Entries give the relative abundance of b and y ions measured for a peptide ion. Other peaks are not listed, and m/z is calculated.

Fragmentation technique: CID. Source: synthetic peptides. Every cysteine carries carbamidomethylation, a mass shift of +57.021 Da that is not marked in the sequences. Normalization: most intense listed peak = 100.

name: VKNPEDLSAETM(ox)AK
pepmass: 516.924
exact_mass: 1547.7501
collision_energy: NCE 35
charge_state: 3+
ions:
  147.1128: 1.0  # y1
  171.6104: 3.0  # b3^2
  183.0963: 2.0  # y3^2
  218.1499: 5.0  # y2
  228.1707: 12.0  # b2
  233.6201: 1.0  # y4^2
  284.6581: 4.0  # b5^2
  298.1414: 6.0  # y5^2
  333.6600: 27.0  # y6^2
  342.2136: 16.0  # b3
  365.1853: 13.0  # y3
  377.1760: 31.0  # y7^2
  398.7136: 41.0  # b7^2
  433.7180: 31.0  # y8^2
  439.2664: 7.0  # b4
  442.2296: 54.0  # b8^2
  466.2330: 48.0  # y4
  477.7482: 49.0  # b9^2
  491.2315: 13.0  # y9^2
  542.2695: 35.0  # b10^2
  555.7528: 2.0  # y10^2
  568.3090: 10.0  # b5
  592.7933: 12.0  # b11^2
  595.2756: 100.0  # y5
  604.2792: 17.0  # y11^2
  661.3007: 42.0  # y12^2
  666.3127: 84.0  # y6
  683.3359: 21.0  # b6
  701.8296: 5.0  # b13^2
  725.3481: 9.0  # y13^2
  753.3447: 60.0  # y7
  796.4199: 31.0  # b7
  866.4288: 7.0  # y8
  883.4520: 17.0  # b8
  954.4891: 3.0  # b9
  981.4557: 2.0  # y9

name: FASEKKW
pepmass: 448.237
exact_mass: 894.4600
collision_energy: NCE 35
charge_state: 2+
ions:
  205.0972: 16.0  # y1
  219.1128: 36.0  # b2
  306.1448: 4.0  # b3
  333.1921: 13.0  # y2
  339.1845: 45.0  # y5^2
  346.1923: 2.0  # b6^2
  374.7030: 36.0  # y6^2
  435.1874: 8.0  # b4
  461.2871: 14.0  # y3
  563.2824: 7.0  # b5
  590.3297: 8.0  # y4
  677.3617: 100.0  # y5
  691.3774: 31.0  # b6
  748.3988: 14.0  # y6

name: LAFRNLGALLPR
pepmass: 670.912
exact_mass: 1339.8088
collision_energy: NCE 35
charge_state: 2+
ions:
  272.1717: 33.0  # y2
  313.7029: 2.0  # y6^2
  332.1969: 3.0  # b3
  358.2161: 3.0  # b6^2
  385.2558: 17.0  # y3
  386.7269: 4.0  # b7^2
  422.2454: 2.0  # b8^2
  427.2664: 9.0  # y8^2
  478.7874: 3.0  # b9^2
  488.2980: 22.0  # b4
  498.3398: 19.0  # y4
  505.3169: 16.0  # y9^2
  535.3295: 18.0  # b10^2
  569.3770: 20.0  # y5
  578.8511: 12.0  # y10^2
  583.8558: 4.0  # b11^2
  602.3409: 13.0  # b5
  614.3697: 15.0  # y11^2
  626.3984: 78.0  # y6
  715.4250: 4.0  # b6
  739.4825: 40.0  # y7
  772.4464: 6.0  # b7
  843.4835: 28.0  # b8
  853.5254: 87.0  # y8
  956.5676: 46.0  # b9
  1009.6265: 2.0  # y9
  1069.6517: 100.0  # b10
  1166.7045: 12.0  # b11

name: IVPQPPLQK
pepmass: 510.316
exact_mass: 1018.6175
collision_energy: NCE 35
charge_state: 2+
ions:
  213.1598: 2.0  # b2
  404.2398: 100.0  # y7^2
  582.3610: 4.0  # y5
  807.4723: 9.0  # y7

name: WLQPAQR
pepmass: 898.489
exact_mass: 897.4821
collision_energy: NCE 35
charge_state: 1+
ions:
  300.1707: 8.5  # b2
  303.1775: 6.4  # y2
  374.2146: 17.0  # y3
  428.2292: 27.7  # b3
  471.2674: 100.0  # y4
  525.2820: 4.3  # b4
  596.3191: 36.2  # b5
  599.3260: 17.0  # y5
  712.4100: 17.0  # y6
  724.3777: 34.0  # b6

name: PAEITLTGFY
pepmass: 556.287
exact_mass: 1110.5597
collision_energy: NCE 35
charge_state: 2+
ions:
  182.0812: 52.1  # y1
  298.1397: 4.2  # b3
  329.1496: 14.6  # y2
  386.1711: 25.0  # y3
  411.2238: 16.7  # b4
  487.2187: 75.0  # y4
  512.2715: 29.1  # b5
  600.3028: 10.4  # y5
  625.3555: 79.1  # b6
  701.3505: 14.6  # y6
  726.4033: 41.6  # b7
  783.4247: 18.8  # b8
  930.4931: 100.0  # b9

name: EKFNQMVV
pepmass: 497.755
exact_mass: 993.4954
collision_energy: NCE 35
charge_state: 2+
ions:
  217.1547: 12.8  # y2
  258.1448: 3.8  # b2
  348.1952: 15.4  # y3
  389.6812: 10.3  # b6^2
  405.2133: 2.6  # b3
  439.2155: 100.0  # b7^2
  476.2537: 6.4  # y4
  519.2562: 2.6  # b4
  590.2966: 2.6  # y5
  647.3148: 11.5  # b5
  737.3651: 9.0  # y6
  778.3552: 20.5  # b6
  877.4236: 39.7  # b7

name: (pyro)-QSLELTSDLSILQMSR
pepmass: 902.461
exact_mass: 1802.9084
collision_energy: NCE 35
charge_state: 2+
ions:
  262.1510: 2.0  # y2
  312.1554: 1.0  # b3
  393.1915: 16.0  # y3
  441.1980: 11.0  # b4
  474.2708: 2.0  # y8^2
  521.2501: 35.0  # y4
  531.7842: 2.0  # y9^2
  554.2820: 12.0  # b5
  634.3341: 100.0  # y5
  655.3297: 21.0  # b6
  682.3661: 4.0  # y12^2
  742.3618: 6.0  # b7
  746.8875: 5.0  # y13^2
  747.4182: 19.0  # y6
  803.4294: 7.0  # y14^2
  834.4502: 49.0  # y7
  846.9455: 11.0  # y15^2
  857.3887: 31.0  # b8
  947.5342: 12.0  # y8
  970.4728: 25.0  # b9
  1057.5048: 17.0  # b10
  1062.5612: 12.0  # y9
  1149.5933: 18.0  # y10
  1170.5889: 13.0  # b11
  1250.6409: 15.0  # y11
  1283.6730: 33.0  # b12
  1363.7250: 5.0  # y12
  1411.7314: 3.0  # b13
  1542.7720: 10.0  # b14
  1629.8040: 7.0  # b15

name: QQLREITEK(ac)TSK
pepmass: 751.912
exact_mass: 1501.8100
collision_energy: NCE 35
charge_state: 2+
ions:
  234.1448: 8.0  # y2
  257.1244: 2.0  # b2
  335.1925: 30.0  # y3
  370.2085: 2.0  # b3
  384.7218: 1.0  # b6^2
  424.7398: 3.0  # y7^2
  435.2456: 2.0  # b7^2
  489.2611: 2.0  # y8^2
  499.7669: 3.0  # b8^2
  505.2980: 65.0  # y4
  526.3096: 9.0  # b4
  567.3117: 7.0  # y9^2
  584.8196: 9.0  # b9^2
  623.8537: 5.0  # y10^2
  634.3406: 21.0  # y5
  635.3435: 10.0  # b10^2
  655.3522: 17.0  # b5
  678.8595: 21.0  # b11^2
  687.8830: 10.0  # y11^2
  735.3883: 49.0  # y6
  768.4363: 25.0  # b6
  848.4724: 18.0  # y7
  869.4839: 24.0  # b7
  977.5150: 16.0  # y8
  998.5266: 100.0  # b8
  1133.6161: 4.0  # y9
  1168.6321: 54.0  # b9
  1246.7002: 9.0  # y10
  1269.6797: 46.0  # b10
  1356.7118: 24.0  # b11
  1374.7587: 12.0  # y11

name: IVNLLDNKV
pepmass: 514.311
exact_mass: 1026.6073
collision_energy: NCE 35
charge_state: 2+
ions:
  213.1598: 25.0  # b2
  246.1812: 35.0  # y2
  327.2027: 10.0  # b3
  351.2133: 2.0  # y6^2
  360.2242: 8.0  # y3
  408.2347: 2.0  # y7^2
  440.2867: 13.0  # b4
  455.7715: 100.0  # b8^2
  457.7689: 5.0  # y8^2
  475.2511: 12.0  # y4
  553.3708: 10.0  # b5
  588.3351: 15.0  # y5
  668.3978: 5.0  # b6
  701.4192: 25.0  # y6
  782.4407: 79.0  # b7
  815.4622: 52.0  # y7
  910.5356: 36.0  # b8
  914.5306: 1.0  # y8

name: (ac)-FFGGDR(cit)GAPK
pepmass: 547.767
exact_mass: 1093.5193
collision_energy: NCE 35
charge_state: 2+
ions:
  244.1656: 59.0  # y2
  315.2027: 17.0  # y3
  337.1547: 18.0  # b2
  362.1585: 2.0  # b6^2
  372.2242: 16.0  # y4
  379.6932: 1.0  # y8^2
  390.6692: 3.0  # b7^2
  394.1761: 10.0  # b3
  451.1976: 4.0  # b4
  453.2274: 93.0  # y9^2
  474.7141: 4.0  # b9^2
  529.3093: 33.0  # y5
  566.2245: 4.0  # b5
  644.3362: 4.0  # y6
  701.3577: 14.0  # y7
  723.3097: 4.0  # b6
  758.3792: 34.0  # y8
  780.3311: 9.0  # b7
  851.3682: 100.0  # b8
  905.4476: 2.0  # y9
  948.4210: 6.0  # b9